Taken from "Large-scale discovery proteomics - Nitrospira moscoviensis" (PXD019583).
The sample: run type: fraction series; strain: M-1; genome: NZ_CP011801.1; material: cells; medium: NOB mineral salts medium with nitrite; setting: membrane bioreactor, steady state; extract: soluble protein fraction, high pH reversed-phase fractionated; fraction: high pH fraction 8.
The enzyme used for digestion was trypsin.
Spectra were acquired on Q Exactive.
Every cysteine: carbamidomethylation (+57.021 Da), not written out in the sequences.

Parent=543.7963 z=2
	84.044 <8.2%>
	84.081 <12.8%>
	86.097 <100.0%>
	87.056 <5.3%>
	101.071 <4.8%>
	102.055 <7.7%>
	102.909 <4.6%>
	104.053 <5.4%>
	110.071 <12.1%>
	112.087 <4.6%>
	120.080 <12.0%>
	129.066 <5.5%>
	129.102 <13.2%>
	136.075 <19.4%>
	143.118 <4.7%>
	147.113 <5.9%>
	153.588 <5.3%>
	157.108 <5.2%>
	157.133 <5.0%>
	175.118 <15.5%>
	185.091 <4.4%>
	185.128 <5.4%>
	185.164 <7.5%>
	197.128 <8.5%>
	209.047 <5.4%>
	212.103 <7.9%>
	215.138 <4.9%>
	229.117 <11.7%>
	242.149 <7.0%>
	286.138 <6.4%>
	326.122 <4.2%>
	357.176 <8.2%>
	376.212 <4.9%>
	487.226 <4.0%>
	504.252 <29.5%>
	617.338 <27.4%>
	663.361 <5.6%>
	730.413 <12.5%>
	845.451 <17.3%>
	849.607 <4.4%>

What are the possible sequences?
AGLDLLSQGGR
Est. probability: 0.99
Could also be: none

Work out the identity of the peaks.
84.04 → imm Q-NH3
86.10 → imm L/I
101.07 → a2
112.09 → imm R-NH3
129.07 → b2
157.11 → y1-H2O
175.12 → y1
229.12 → int LD
242.15 → b3
286.14 → int GLD
357.18 → b4
487.23 → y5-NH3
504.25 → y5
617.34 → y6
730.41 → y7
845.45 → y8

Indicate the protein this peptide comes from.
Glycosyltransferase RgtA/B/C/D-like domain-containing protein (NITMOv2_3682, A0A0K2GGV3), residues 35 to 45.

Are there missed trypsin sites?
Zero missed sites.

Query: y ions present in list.
y1, y5, y6, y7 and y8.